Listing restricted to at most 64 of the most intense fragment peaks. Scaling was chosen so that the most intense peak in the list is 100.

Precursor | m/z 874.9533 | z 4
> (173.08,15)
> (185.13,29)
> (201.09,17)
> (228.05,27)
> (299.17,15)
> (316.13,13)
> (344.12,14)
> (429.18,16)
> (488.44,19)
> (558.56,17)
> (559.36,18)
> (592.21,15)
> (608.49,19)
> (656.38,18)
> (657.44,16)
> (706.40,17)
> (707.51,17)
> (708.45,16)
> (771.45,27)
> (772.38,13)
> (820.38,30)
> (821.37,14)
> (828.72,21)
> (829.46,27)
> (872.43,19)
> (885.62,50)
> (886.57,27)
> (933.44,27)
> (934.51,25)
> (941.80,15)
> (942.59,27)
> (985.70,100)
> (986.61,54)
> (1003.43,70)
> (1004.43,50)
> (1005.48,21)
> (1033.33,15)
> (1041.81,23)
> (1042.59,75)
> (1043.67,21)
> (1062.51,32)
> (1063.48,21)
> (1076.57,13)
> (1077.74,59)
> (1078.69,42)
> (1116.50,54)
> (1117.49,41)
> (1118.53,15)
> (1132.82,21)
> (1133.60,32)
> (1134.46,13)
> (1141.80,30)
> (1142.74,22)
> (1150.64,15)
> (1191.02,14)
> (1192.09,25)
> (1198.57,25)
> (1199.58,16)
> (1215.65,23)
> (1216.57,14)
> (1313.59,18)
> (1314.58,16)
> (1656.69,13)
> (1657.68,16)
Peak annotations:
ion	m/z
y1	185.13
y2	316.13
y3	429.18
y4	592.21
y5	706.40
y6	820.38
y7	933.44
y8	1062.51
y9	1198.57
y10	1313.59
y13	1656.69
y14++	885.62
y16++	985.70
y18++	1077.74
y19++	1141.80
y20++	1191.02
b6	656.38
b8	872.43
b9	1003.43
b10	1116.50
b11	1215.65
b11++	608.49
y2-NH3	299.17
b7 or y12++	771.45
y15++ or y24-H2O+++	941.80
y6 M+1	821.37
b9 M+1	1004.43
y8 M+1	1063.48
b10 M+1	1117.49
y9 M+1	1199.58
b11 M+1	1216.57
y10 M+1	1314.58
y13 M+1	1657.68
Rank 1: FSADK[+8.0142]VDTMIVQAISLLDDLDK[+8.0142]ELNNYIMR[+10.0083]
Conf.: 99%
Mods: a heavy SILAC label on K5, a heavy SILAC label on K22 and a heavy SILAC label on R30 | Molecular formula: C134[13C]18H248N30[15N]8O50S2 | Calculated monoisotopic mass: 3495.7840 Da | Error: +0.0 ppm | Intensity explained: 56% | Protein's organism: Homo sapiens | Measured neutral mass: 3495.784 Da

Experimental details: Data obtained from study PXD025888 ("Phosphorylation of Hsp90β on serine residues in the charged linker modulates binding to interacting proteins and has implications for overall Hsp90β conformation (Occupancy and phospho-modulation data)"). organism=Homo sapiens. The mass spectrometer was Orbitrap Fusion. Fragment m/z values are accurate only to about 0.5.